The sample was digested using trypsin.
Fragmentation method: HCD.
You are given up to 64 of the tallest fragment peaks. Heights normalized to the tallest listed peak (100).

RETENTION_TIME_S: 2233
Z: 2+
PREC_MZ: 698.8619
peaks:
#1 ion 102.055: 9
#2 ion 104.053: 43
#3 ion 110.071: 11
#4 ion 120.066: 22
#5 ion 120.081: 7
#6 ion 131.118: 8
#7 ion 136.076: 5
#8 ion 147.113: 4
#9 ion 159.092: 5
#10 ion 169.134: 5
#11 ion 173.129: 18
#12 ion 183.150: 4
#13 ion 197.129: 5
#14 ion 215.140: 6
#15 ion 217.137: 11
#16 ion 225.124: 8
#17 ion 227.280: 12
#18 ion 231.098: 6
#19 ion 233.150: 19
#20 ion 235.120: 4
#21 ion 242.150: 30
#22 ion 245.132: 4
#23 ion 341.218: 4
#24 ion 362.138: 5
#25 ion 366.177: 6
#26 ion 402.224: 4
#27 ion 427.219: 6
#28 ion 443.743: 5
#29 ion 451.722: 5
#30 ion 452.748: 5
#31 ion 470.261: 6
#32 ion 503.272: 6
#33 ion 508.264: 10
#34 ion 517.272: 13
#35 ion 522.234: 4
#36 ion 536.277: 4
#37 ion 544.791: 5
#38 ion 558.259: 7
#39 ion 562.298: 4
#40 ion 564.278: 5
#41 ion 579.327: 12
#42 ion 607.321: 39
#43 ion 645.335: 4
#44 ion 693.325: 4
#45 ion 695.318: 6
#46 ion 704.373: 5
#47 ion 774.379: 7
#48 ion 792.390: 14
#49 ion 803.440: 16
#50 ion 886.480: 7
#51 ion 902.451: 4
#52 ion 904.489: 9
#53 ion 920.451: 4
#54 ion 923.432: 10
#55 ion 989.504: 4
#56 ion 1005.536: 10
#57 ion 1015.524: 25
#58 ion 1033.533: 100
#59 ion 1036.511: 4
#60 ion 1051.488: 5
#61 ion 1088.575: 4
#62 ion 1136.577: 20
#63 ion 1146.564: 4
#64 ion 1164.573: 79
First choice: IQVEHPVTEMIT
Confidence: very strong
Modified residues: none; Intensity explained: 78%; Bonds covered: 10 of 11; Peptide ends: one end was not made by the enzyme; Stretches of unproven order: I1-Q2
Ions assigned:
| m/z | ion |
|---|---|
| 120.066 | y(1) |
| 233.150 | y(2) |
| 242.150 | b(2) |
| 341.218 | b(3) |
| 470.261 | b(4) |
| 607.321 | b(5) |
| 704.373 | b(6) |
| 803.440 | b(7) |
| 402.224 | b(7) 2+ |
| 904.489 | b(8) |
| 452.748 | b(8) 2+ |
| 1033.533 | b(9) |
| 517.272 | b(9) 2+ |
| 1164.573 | b(10) |
| 102.055 | y(1)-H2O |
| 215.140 | y(2)-H2O |
| 225.124 | b(2)-NH3 |
| 886.480 | b(8)-H2O |
| 443.743 | b(8)-H2O 2+ |
| 1015.524 | b(9)-H2O |
| 508.264 | b(9)-H2O 2+ |
| 1146.564 | b(10)-H2O |
| 579.327 | a(5) |
| 1005.536 | a(9) |
| 1136.577 | a(10) |
| 169.134 | internal-PV-CO |
| 197.129 | internal-PV |
| 217.137 | internal-MI-CO |
| 231.098 | internal-TE |
| 235.120 | internal-HP |
| 245.132 | internal-MI |
| 362.138 | internal-TEM |
| 366.177 | internal-VEH |
| 427.219 | internal-PVTE |
| 558.259 | internal-PVTEM |
| 104.053 | immonium M |
| 110.071 | immonium H |